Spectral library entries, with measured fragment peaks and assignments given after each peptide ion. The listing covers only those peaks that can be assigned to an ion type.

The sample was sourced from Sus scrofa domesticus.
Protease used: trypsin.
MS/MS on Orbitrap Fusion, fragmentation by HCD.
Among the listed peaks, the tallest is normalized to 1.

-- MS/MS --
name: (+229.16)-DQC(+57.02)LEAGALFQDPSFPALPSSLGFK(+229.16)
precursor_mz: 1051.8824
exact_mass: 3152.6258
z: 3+
101.071 0.071 immonium Q
120.081 0.369 immonium F
230.170 0.619 intact tag
282.182 0.098 internal-PAL
345.198 0.095 b1
376.275 0.567 y1
391.162 0.120 internal-FQD
473.255 0.081 b2
523.342 0.135 y2
580.366 0.296 y3
633.287 0.158 b3
693.448 0.108 y4
746.369 0.230 b4
780.481 0.123 y5
867.514 0.103 y6
875.411 0.379 b5
946.451 0.129 b6
964.565 1.000 y7
1003.472 0.268 b7
1046.510 0.130 a8
1074.509 0.408 b8
1187.591 0.230 b9
1245.741 0.213 y10
How sure: 0.99

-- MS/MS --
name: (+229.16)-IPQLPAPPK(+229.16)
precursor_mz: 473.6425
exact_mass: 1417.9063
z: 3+
141.102 0.175 internal-PA-CO
169.097 0.106 internal-PA
183.149 0.012 internal-LP-CO
198.123 0.033 internal-PQ-CO
211.144 0.014 internal-LP
226.118 0.177 internal-PQ
230.170 0.561 intact tag
237.168 0.263 y2++
285.694 0.515 y3++
315.259 0.326 a1
339.202 0.067 internal-PQL
343.254 1.000 b1
359.249 0.019 y1-NH3
376.276 0.724 y1
436.256 0.013 internal-PQLP
440.307 0.079 b2
507.290 0.014 internal-PQLPA
540.371 0.203 a3
552.370 0.036 y3-H2O
568.365 0.858 b3
570.380 0.566 y3
641.418 0.091 y4
653.454 0.180 a4
681.449 0.402 b4
738.470 0.048 y5
778.501 0.015 b5
821.543 0.039 a6
849.536 0.038 b6
How sure: 0.99

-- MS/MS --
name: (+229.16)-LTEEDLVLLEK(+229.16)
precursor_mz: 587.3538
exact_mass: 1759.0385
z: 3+
102.055 0.062 immonium E
230.170 0.598 intact tag
315.260 0.051 a1
343.254 0.138 b1
376.276 1.000 y1
487.308 0.269 y2-H2O
505.318 0.507 y2
573.347 0.075 b3
600.391 0.260 y3-H2O
618.402 0.347 y3
702.387 0.097 b4
731.487 0.154 y4
817.413 0.961 b5
930.498 0.478 b6
1029.566 0.157 b7
How sure: 0.99

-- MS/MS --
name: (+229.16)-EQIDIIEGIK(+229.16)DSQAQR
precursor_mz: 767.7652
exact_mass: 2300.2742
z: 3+
101.071 0.086 immonium Q
175.119 0.366 y1
230.170 1.000 intact tag
331.218 0.109 a1
359.213 0.153 b1
487.272 0.161 b2
589.306 0.421 y5
600.356 0.104 b3
616.352 0.119 y9++
715.382 0.530 b4
762.091 0.087 precursor-NH3+++
793.956 0.138 y12++
794.456 0.189 y12++ 13C
799.479 0.058 b10++
828.466 0.184 b5
856.994 0.152 b11++
941.551 0.079 b6
964.531 0.059 b13++
How sure: 0.99